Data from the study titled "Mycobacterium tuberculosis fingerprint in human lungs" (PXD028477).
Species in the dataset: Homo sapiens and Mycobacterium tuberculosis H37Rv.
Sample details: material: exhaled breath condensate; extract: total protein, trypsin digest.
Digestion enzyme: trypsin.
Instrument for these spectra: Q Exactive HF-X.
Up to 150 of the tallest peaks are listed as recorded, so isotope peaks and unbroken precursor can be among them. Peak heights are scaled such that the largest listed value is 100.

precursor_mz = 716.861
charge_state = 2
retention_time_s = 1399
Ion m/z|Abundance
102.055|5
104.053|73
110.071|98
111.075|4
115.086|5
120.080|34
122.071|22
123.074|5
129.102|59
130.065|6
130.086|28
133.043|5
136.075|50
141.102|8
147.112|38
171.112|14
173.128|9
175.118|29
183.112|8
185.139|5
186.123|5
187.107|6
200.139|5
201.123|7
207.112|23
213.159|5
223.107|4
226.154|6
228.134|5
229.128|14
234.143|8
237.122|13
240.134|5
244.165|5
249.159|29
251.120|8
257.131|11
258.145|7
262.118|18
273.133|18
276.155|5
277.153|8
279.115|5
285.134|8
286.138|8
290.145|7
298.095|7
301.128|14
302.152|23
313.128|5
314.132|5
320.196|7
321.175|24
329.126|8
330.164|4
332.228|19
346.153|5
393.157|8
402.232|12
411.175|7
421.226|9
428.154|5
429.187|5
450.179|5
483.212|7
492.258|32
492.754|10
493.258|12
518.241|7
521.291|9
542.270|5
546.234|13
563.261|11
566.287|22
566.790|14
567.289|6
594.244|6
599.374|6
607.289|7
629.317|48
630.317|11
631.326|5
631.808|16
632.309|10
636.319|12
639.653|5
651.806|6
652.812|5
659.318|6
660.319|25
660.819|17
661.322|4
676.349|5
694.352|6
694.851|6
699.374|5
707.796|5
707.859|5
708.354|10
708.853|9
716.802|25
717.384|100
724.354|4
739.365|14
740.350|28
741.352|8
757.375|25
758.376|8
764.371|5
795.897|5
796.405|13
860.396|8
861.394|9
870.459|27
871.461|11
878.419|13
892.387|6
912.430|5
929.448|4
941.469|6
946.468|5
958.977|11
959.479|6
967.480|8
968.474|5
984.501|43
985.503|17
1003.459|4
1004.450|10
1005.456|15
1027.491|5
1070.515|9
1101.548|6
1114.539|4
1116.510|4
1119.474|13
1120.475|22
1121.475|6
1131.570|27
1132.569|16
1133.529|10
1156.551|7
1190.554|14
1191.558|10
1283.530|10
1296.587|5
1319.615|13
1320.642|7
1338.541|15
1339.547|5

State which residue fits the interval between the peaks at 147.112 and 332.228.
The residue matching the gap of 185.116 is lysine (K) with carbamidomethylation, residue mass 185.116.

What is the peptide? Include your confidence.
LGMFNIQHC(+57.02)K(+57.02)K
Conf.: high

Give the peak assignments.
110.071 = immonium H, 104.053 = immonium M, 129.102 = y1-H2O, 629.317 = y4, 984.501 = y7, 147.112 = y1, 120.080 = immonium F, 492.258 = y3, 740.350 = y5-NH3, 130.086 = y1-NH3, 1131.570 = y8, 870.459 = y6, 660.319 = y10^2, 757.375 = y5, 302.152 = b3, 566.287 = y8^2, 332.228 = y2, 262.118 = internal FN, 985.503 = y7+i, 660.819 = y10^2+i, 1132.569 = y8+i, 631.808 = y9^2, 171.112 = b2, 566.790 = y8^2+i, 546.234 = b5-NH3, 493.258 = y3+i, 630.317 = y4+i, 871.461 = y6+i, 563.261 = b5, 632.309 = y9^2+i, 708.354 = p-NH3^2, 708.853 = p-NH3^2+i, 741.352 = y5-NH3+i, 967.480 = y7-NH3, 393.157 = internal MFN, 251.120 = internal MF-CO, 758.376 = y5+i, 483.212 = internal HC(+57.02)K(+57.02), 298.095 = internal HC(+57.02), 659.318 = b6-NH3, 941.469 = b8, 567.289 = y8^2+2i, 651.806 = y10-NH3^2, 631.326 = y4+2i, 676.349 = b6, 279.115 = internal MF, 346.153 = internal C(+57.02)K(+57.02), 450.179 = internal GMFN, 228.134 = internal NI, 200.139 = internal NI-CO, 133.043 = immonium C(cam), 707.859 = p-H2O^2, 1114.539 = y8-NH3, 661.322 = y10^2+2i, 111.075 = immonium H+i

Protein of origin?
Alpha-1-antitrypsin (SERPINA1, P01009, Homo sapiens), residues 248 to 258.

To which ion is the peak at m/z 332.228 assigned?
m/z 332.228 is identified as y2, representing the last 2 residues (KK), charge 1+.